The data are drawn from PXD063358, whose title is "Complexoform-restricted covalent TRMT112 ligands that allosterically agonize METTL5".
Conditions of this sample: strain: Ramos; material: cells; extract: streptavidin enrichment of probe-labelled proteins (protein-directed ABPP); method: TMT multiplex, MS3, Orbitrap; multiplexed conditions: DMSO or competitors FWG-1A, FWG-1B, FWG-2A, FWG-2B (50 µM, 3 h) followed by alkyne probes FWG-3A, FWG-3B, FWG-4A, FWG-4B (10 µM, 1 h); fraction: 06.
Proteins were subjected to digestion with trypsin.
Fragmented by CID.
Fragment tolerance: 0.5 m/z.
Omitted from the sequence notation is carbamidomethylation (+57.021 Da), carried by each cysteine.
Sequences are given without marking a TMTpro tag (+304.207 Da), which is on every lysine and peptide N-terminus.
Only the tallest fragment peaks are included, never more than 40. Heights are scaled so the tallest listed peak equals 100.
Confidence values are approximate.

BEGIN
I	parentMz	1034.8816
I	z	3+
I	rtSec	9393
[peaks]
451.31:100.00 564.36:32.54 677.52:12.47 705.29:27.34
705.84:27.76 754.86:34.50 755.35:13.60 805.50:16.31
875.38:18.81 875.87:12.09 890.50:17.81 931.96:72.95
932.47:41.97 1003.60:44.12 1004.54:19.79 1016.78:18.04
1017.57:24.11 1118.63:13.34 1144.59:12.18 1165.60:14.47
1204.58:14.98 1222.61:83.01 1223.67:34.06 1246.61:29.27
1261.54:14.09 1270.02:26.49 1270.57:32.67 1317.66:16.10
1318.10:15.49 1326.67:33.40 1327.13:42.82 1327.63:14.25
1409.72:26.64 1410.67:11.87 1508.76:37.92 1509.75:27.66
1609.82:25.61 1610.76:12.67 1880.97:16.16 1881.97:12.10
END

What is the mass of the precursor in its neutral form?
Neutral mass: 3101.623 Da; formula: (m/z − 1.00728) × 3.

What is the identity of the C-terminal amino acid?
Lysine [K].

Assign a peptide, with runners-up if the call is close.
#1 AEISNAIDQYVTGTIGEDEDLIK - 99%

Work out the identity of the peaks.
451.31 (y1); 1222.61 (y8); 931.96 (b15-18^2); 1003.60 (b7); 1327.13 (b22^2); 1508.76 (b11); 754.86 (b11^2); 1223.67 (y8+i); 1270.57 (b21^2); 564.36 (y2); 1246.61 (b9); 1509.75 (b11+i); 705.29 (b4); 1409.72 (b10); 1609.82 (b12); 1004.54 (b7+i); 875.38 (b14-18^2); 890.50 (b6); 805.50 (b12^2); 1880.97 (b15); 1317.66 (y9-18 or b22-18^2); 1204.58 (y8-18 or b20-18^2); 1165.60 (y7); 1261.54 (b21-18^2 or b21-17^2); 1118.63 (b8); 1610.76 (b12+i); 677.52 (y3); 1881.97 (b15+i); 1410.67 (b10+i)

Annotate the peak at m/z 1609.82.
The identity of the m/z 1609.82 peak is b12: the first 12 residues (AEISNAIDQYVT), charge 1+.

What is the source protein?
Bifunctional purine biosynthesis protein ATIC (ATIC, P31939), residues 485 to 507.